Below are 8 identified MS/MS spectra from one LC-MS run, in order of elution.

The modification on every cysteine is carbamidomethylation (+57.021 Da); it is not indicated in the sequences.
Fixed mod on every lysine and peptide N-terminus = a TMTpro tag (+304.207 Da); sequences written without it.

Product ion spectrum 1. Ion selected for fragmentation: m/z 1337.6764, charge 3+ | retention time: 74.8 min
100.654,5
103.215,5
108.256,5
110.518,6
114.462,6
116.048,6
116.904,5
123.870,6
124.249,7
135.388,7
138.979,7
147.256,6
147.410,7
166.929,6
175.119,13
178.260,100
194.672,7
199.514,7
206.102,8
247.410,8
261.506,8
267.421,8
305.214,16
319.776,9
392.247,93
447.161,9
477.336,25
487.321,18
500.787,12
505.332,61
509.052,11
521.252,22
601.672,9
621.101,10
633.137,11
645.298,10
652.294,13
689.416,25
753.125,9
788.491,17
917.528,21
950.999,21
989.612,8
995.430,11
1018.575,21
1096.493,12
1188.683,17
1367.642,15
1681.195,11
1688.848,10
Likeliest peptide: SLPSVETLGCTSVICSDKTGTLTTNQMSVCR, probable
Intensity explained: 53% | Bond coverage: 13 of 30 | Residues whose order the peaks leave open: P3-S4, L8-G9, C10-D17, K18-T19, G20-L22, T23-Q26, S28-C30
Peak identities: 175.119 [y1], 521.252 [y4], 652.294 [y5], 1096.493 [y9], 1367.642 [y12], 950.999 [y14++], 392.247 [b1], 505.332 [b2], 689.416 [b4], 788.491 [b5], 917.528 [b6], 1018.575 [b7], 1188.683 [b9], 487.321 [b2-H2O], 477.336 [a2], 305.214 [cleaved tag]

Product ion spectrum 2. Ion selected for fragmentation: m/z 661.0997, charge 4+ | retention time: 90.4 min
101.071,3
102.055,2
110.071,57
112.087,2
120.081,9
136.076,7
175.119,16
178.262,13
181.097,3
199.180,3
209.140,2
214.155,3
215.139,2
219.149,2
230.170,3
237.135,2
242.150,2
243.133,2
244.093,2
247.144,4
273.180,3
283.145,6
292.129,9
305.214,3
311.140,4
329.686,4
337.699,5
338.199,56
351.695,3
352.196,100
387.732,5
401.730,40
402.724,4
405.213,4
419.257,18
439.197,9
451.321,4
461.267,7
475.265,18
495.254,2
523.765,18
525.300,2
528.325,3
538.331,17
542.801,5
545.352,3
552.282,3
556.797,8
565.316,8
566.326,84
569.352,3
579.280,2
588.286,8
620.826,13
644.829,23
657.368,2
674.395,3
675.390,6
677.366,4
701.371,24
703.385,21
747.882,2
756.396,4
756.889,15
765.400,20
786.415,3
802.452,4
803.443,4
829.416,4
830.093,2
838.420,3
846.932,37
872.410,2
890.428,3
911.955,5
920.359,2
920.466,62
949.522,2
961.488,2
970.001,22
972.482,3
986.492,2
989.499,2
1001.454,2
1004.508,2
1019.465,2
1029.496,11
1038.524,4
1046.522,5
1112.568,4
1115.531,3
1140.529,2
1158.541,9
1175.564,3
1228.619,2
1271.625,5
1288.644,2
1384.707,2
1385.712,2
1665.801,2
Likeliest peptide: NFHVFYQLLEGGEEETLRR, confident
Intensity explained: 84% | Bond coverage: 15 of 18 | Residues whose order the peaks leave open: G12-E13, T16-R18
Peak identities: 175.119 [y1], 545.352 [y4], 273.180 [y4++], 674.395 [y5], 337.699 [y5++], 803.443 [y6], 989.499 [y8], 495.254 [y8++], 1046.522 [y9], 523.765 [y9++], 1175.564 [y10], 588.286 [y10++], 1288.644 [y11], 644.829 [y11++], 701.371 [y12++], 765.400 [y13++], 846.932 [y14++], 920.466 [y15++], 970.001 [y16++], 1038.524 [y17++], 419.257 [b1], 566.326 [b2], 703.385 [b3], 352.196 [b3++], 802.452 [b4], 401.730 [b4++], 949.522 [b5], 475.265 [b5++], 556.797 [b6++], 620.826 [b7++], 677.366 [b8++], 528.325 [y4-NH3], 657.368 [y5-NH3], 786.415 [y6-NH3], 972.482 [y8-NH3], 1029.496 [y9-NH3], 1158.541 [y10-NH3], 579.280 [y10-H2O++], 1271.625 [y11-NH3], 1384.707 [y12-NH3], 756.396 [y13-H2O++], 756.889 [y13-NH3++], 838.420 [y14-NH3++], 911.955 [y15-NH3++], 961.488 [y16-NH3++], 538.331 [a2], 675.390 [a3], 209.140 [int(HV-CO)], 214.155 [int(QL-CO)], 215.139 [int(TL)], 219.149 [int(VF-CO)], 237.135 [int(HV)], 242.150 [int(QL)], 243.133 [int(LE)], 244.093 [int(EGG)], 247.144 [int(VF)], 283.145 [int(FY-CO)], 292.129 [int(YQ)], 311.140 [int(FY)], 405.213 [int(YQL)], 439.197 [int(FYQ)], 552.282 [int(FYQL)], 101.071 [Imm-Q], 102.055 [Imm-E], 110.071 [Imm-H], 112.087 [Imm-R-NH3], 120.081 [Imm-F], 136.076 [Imm-Y], 305.214 [cleaved tag], 1385.712 [y12-NH3 iso1]

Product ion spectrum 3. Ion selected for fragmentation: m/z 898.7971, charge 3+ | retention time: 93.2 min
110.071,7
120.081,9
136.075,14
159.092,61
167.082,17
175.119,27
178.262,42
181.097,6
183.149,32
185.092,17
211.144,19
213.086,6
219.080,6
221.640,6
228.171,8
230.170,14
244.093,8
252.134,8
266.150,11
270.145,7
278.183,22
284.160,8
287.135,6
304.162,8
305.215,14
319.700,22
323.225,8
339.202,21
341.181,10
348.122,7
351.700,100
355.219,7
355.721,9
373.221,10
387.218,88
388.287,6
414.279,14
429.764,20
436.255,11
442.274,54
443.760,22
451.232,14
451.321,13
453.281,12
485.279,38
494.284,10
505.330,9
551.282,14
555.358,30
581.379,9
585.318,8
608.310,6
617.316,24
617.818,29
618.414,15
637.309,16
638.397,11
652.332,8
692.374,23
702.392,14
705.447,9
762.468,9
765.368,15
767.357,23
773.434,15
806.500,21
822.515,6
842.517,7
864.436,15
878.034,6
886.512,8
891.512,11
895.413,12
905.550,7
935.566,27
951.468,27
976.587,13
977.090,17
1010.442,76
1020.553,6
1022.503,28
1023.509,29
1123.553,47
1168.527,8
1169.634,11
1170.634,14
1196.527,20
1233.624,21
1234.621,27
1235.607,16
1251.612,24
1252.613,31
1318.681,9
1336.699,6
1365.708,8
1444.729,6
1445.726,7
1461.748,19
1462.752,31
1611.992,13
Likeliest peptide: HLM(ox)ALTMDPLQTASVQWFER, confident
Intensity explained: 62% | Bond coverage: 17 of 19 | Residues whose order the peaks leave open: M7-D8, P9-L10
Peak identities: 175.119 [y1], 304.162 [y2], 451.232 [y3], 637.309 [y4], 765.368 [y5], 864.436 [y6], 951.468 [y7], 1022.503 [y8], 1123.553 [y9], 1251.612 [y10], 1461.748 [y12], 442.274 [b1], 221.640 [b1++], 555.358 [b2], 278.183 [b2++], 702.392 [b3], 351.700 [b3++], 773.434 [b4], 387.218 [b4++], 886.512 [b5], 443.760 [b5++], 494.284 [b6++], 1233.624 [b8], 617.316 [b8++], 287.135 [y2-NH3], 1444.729 [y12-NH3], 638.397 [b3-CH4SO], 822.515 [b5-CH4SO], 485.279 [b6-H2O++], 1169.634 [b8-CH4SO], 608.310 [b8-H2O++], 414.279 [a1], 183.149 [int(PL-CO)], 185.092 [int(DP-CO)], 211.144 [int(PL)], 213.086 [int(DP)], 219.080 [int(M(ox)A)], 339.202 [int(PLQ)], 348.122 [int(TMD)], 110.071 [Imm-H], 120.081 [Imm-F], 159.092 [Imm-W], 305.215 [cleaved tag], 617.818 [b8++ iso1], 1023.509 [y8 iso1], 1170.634 [b8-CH4SO iso1], 1234.621 [b8 iso1], 1252.613 [y10 iso1], 1445.726 [y12-NH3 iso1], 1462.752 [y12 iso1]
Likely interfering peptide: MDTDQDWPSVYPTAAPFKPSAVPLPVR (4+, m/z 899.23): 551.282 [b2], 581.379 [y5], 652.332 [b3], 767.357 [b4], 895.413 [b5], 935.566 [y9], 1010.442 [b6], 1196.527 [b7], 1611.992 [y12]

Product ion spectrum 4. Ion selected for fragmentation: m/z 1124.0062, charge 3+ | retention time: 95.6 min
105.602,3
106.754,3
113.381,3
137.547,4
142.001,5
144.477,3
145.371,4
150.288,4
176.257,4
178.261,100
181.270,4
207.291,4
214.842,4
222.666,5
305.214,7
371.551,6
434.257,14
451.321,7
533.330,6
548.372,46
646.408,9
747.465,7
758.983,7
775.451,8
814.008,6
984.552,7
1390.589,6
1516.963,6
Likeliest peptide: EVIELPVKHPELFEALGIAQPK, probable
Intensity explained: 41% | Bond coverage: 8 of 21 | Residues whose order the peaks leave open: L5-K8, H9-I18, A19-Q20
Peak identities: 451.321 [y1], 548.372 [y2], 747.465 [y4], 434.257 [b1], 533.330 [b2], 646.408 [b3], 775.451 [b4], 1516.963 [b8], 758.983 [b8++], 305.214 [cleaved tag]

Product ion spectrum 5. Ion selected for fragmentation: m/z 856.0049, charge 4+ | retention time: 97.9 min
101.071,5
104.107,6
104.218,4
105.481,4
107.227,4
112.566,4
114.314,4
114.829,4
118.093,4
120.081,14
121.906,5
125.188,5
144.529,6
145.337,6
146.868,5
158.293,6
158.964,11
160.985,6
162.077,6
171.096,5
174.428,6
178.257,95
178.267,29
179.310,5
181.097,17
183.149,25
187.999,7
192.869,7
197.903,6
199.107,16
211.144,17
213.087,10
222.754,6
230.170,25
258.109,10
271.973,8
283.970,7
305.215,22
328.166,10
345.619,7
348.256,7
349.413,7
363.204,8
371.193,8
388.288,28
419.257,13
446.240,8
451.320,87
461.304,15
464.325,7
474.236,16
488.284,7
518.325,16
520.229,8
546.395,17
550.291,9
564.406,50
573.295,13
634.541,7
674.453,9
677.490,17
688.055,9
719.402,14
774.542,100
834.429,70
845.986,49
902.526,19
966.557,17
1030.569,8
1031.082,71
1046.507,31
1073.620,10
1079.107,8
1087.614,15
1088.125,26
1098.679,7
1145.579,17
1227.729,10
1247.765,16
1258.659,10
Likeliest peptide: NVSNDPDVIKLQEIPTFQPLLK, confident
Intensity explained: 63% | Bond coverage: 16 of 21 | Residues whose order the peaks leave open: S3-N4, P6-D7, P15-Q18
Peak identities: 451.320 [y1], 564.406 [y2], 677.490 [y3], 774.542 [y4], 1247.765 [y8], 419.257 [b1], 518.325 [b2], 719.402 [b4], 834.429 [b5], 1046.507 [b7], 1145.579 [b8], 1258.659 [b9], 845.986 [b10++], 902.526 [b11++], 966.557 [b12++], 1031.082 [b13++], 1087.614 [b14++], 546.395 [y2-H2O], 1079.107 [b14-NH3++], 181.097 [int(PT-H2O)], 183.149 [int(IP-CO)], 199.107 [int(PT)], 211.144 [int(IP)], 213.087 [int(DP)], 258.109 [int(QE)], 371.193 [int(LQE)], 474.236 [int(PTFQ)], 674.453 [int(KLQ)], 101.071 [Imm-Q], 120.081 [Imm-F], 305.215 [cleaved tag], 1088.125 [b14++ iso1]

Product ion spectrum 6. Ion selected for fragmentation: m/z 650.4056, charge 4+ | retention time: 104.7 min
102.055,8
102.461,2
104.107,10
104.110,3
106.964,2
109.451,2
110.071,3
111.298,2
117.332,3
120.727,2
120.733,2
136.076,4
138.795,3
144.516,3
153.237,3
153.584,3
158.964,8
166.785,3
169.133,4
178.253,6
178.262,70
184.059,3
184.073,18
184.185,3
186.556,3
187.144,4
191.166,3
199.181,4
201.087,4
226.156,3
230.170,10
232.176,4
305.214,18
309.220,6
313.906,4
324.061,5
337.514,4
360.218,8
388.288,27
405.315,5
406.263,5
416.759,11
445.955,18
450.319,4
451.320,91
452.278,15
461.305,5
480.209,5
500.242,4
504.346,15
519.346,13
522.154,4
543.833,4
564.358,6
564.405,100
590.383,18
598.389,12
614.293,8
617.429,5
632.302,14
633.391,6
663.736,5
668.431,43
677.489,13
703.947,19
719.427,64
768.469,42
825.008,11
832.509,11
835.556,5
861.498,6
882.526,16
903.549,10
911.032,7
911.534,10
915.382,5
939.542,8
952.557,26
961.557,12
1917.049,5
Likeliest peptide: TLAEIAKAELDGTILK, confident
Intensity explained: 59% | Bond coverage: 15 of 15 | Residues whose order the peaks leave open: none
Peak identities: 451.320 [y1], 564.405 [y2], 677.489 [y3], 835.556 [y5], 406.263 [b1], 519.346 [b2], 590.383 [b3], 719.427 [b4], 832.509 [b5], 903.549 [b6], 668.431 [b7++], 703.947 [b8++], 768.469 [b9++], 825.008 [b10++], 882.526 [b11++], 911.032 [b12++], 961.557 [b13++], 952.557 [b13-H2O++], 201.087 [int(AE)], 504.346 [int(AK)], 617.429 [int(IAK)], 633.391 [int(KAE)], 102.055 [Imm-E], 305.214 [cleaved tag], 911.534 [b12++ iso1]

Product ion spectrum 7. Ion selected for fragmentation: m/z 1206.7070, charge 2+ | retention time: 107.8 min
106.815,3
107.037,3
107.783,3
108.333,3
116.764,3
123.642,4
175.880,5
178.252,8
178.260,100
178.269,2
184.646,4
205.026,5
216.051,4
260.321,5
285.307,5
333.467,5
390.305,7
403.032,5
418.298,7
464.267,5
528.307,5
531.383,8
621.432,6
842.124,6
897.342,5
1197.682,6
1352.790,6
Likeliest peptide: LLSLVDDEAFIRDVAK, probable
Intensity explained: 18% | Bond coverage: 4 of 15 | Residues whose order the peaks leave open: S3-D7, E8-D13, V14-K16
Peak identities: 621.432 [y3], 1352.790 [y9], 418.298 [b1], 531.383 [b2], 390.305 [a1], 1197.682 [p-H2O++]

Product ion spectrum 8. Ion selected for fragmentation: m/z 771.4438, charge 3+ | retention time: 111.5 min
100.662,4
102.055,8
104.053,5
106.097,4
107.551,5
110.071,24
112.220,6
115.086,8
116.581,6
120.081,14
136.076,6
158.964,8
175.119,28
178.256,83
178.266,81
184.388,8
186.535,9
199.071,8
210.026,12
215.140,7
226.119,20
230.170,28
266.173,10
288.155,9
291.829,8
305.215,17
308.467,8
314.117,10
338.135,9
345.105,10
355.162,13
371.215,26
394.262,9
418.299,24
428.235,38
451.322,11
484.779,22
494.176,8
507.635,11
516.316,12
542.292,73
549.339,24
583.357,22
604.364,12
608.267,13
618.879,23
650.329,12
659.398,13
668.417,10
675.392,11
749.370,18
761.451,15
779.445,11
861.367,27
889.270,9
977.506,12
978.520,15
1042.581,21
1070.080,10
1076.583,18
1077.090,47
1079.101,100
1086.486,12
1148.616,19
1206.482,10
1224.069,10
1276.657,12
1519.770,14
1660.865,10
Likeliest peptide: GKIEEAVNAFEELVR, probable
Intensity explained: 15% | Bond coverage: 6 of 14 | Residues whose order the peaks leave open: G1-E4, N8-E11, E12-V14
Peak identities: 175.119 [y1], 516.316 [y4], 977.506 [y8], 1076.583 [y9], 1276.657 [y11], 583.357 [b5++], 618.879 [b6++], 668.417 [b7++], 659.398 [b7-H2O++], 102.055 [Imm-E], 120.081 [Imm-F], 305.215 [cleaved tag]

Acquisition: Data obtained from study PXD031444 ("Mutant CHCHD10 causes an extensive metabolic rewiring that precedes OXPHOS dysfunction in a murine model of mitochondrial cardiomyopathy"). The sample was sourced from Mus musculus. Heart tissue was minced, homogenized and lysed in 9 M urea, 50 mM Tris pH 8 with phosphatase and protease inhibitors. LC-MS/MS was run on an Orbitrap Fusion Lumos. Protease for the digest: trypsin. For these measurements the instrument was Orbitrap Fusion Lumos and fragmentation was done by HCD.